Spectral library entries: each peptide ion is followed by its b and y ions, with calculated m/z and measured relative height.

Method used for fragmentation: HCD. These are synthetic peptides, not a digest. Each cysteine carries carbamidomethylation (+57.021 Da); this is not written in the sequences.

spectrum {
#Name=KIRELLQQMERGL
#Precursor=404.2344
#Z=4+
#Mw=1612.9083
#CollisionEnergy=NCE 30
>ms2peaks
[132.102:7] y1
[189.123:3] y2
[264.169:1] b4²⁺
[294.524:1] b7³⁺
[303.157:4] y5²⁺
[320.711:11] b5²⁺
[345.224:22] y3
[377.253:43] b6²⁺
[441.282:40] b7²⁺
[474.267:100] y4
[494.945:1] b12³⁺
[505.311:16] b8²⁺
[605.308:38] y5
[640.414:6] b5
[733.366:4] y6
[753.498:7] b6
[881.557:5] b7
}

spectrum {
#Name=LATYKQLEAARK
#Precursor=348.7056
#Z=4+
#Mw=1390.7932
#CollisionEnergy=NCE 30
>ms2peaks
[147.113:25] y1
[185.128:15] b2
[223.148:18] y4²⁺
[303.214:6] y2
[344.211:3] y6²⁺
[369.549:3] y9³⁺
[374.251:30] y3
[403.231:6] y10³⁺
[408.240:12] y7²⁺
[445.288:100] y4
[472.288:45] y8²⁺
[545.301:14] b10²⁺
[553.819:32] y9²⁺
[574.331:64] y5
[604.343:11] y10²⁺
[687.415:51] y6
[705.393:6] b6
[815.473:62] y7
[943.568:6] y8
}

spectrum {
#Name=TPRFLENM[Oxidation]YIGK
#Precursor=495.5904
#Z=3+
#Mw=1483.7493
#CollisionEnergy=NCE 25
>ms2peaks
[147.113:15] y1
[199.108:5] b2
[204.134:100] y2
[240.644:2] y4²⁺
[251.642:8] b4²⁺
[308.184:20] b5²⁺
[314.162:8] y5²⁺
[317.218:40] y3
[355.209:5] b3
[371.184:29] y6²⁺
[372.706:47] b6²⁺
[429.727:29] b7²⁺
[435.705:4] y7²⁺
[480.282:82] y4
[492.247:1] y8²⁺
[502.277:36] b4
[503.245:46] b8²⁺
[584.776:15] b9²⁺
[615.361:49] b5
[627.317:38] y5
[641.318:5] b10²⁺
[643.832:19] y10²⁺
[669.829:2] b11²⁺
[692.358:67] y11²⁺
[741.360:63] y6
[744.404:39] b6
[858.447:18] b7
[870.403:19] y7
[1005.482:8] b8
[1168.546:7] b9
}

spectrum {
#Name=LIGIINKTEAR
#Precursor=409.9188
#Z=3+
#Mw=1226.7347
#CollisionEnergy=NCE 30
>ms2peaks
[175.119:12] y1
[227.175:18] b2
[246.156:37] y2
[284.197:22] b3
[302.674:5] y5²⁺
[359.696:26] y6²⁺
[375.199:12] y3
[416.238:51] y7²⁺
[472.780:10] y8²⁺
[476.246:56] y4
[501.291:100] y9²⁺
[557.833:24] y10²⁺
[604.341:36] y5
[718.384:87] y6
[831.468:42] y7
[1001.574:3] y9
}

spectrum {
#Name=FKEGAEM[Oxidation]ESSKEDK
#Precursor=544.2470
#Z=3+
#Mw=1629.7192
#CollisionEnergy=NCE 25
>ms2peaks
[262.140:14] y2
[276.171:21] b2
[613.764:29] y11²⁺
[678.285:100] y12²⁺
[685.301:14] b12²⁺
[742.333:7] y13²⁺
[742.814:14] b13²⁺
}

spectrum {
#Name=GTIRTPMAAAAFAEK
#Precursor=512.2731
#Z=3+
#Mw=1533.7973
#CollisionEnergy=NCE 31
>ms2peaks
[147.113:16] y1
[159.076:9] b2
[265.158:3] b5²⁺
[276.155:17] y2
[283.153:1] y5²⁺
[313.685:33] b6²⁺
[318.671:1] y6²⁺
[347.193:32] y3
[354.190:2] y7²⁺
[379.205:12] b7²⁺
[389.708:2] y8²⁺
[414.723:30] b8²⁺
[428.262:7] b4
[450.242:24] b9²⁺
[485.761:8] b10²⁺
[494.261:56] y4
[521.279:1] b11²⁺
[529.309:28] b5
[565.298:78] y5
[630.332:1] b13²⁺
[632.329:17] y12²⁺
[636.335:100] y6
[688.871:43] y13²⁺
[707.372:79] y7
[739.395:5] y14²⁺
[757.403:65] b7
[778.409:81] y8
[828.440:70] b8
[899.477:29] b9
[909.450:9] y9
[970.514:2] b10
[1041.551:2] b11
}

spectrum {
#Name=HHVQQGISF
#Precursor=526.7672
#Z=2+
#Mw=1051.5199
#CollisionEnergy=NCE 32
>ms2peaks
[166.086:65] y1
[251.630:3] b4²⁺
[253.118:100] y2
[275.125:33] b2
[315.659:20] b5²⁺
[344.170:59] b6²⁺
[366.202:1] y3
[374.194:18] b3
[400.712:4] b7²⁺
[444.228:8] b8²⁺
[502.252:20] b4
[551.282:2] y5
[630.311:15] b5
[687.332:75] b6
[800.416:35] b7
[887.448:5] b8
}

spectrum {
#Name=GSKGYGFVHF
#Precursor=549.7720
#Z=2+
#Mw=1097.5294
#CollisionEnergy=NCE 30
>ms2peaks
[145.061:5] b2
[166.086:38] y1
[273.156:3] b3
[303.145:64] y2
[330.177:7] b4
[402.214:9] y3
[467.233:30] b9²⁺
[477.745:29] y8²⁺
[493.241:8] b5
[521.261:15] y9²⁺
[549.282:100] y4
[606.303:19] y5
[697.330:5] b7
[769.367:14] y6
[796.399:25] b8
[826.388:57] y7
[933.458:6] b9
[954.483:7] y8
}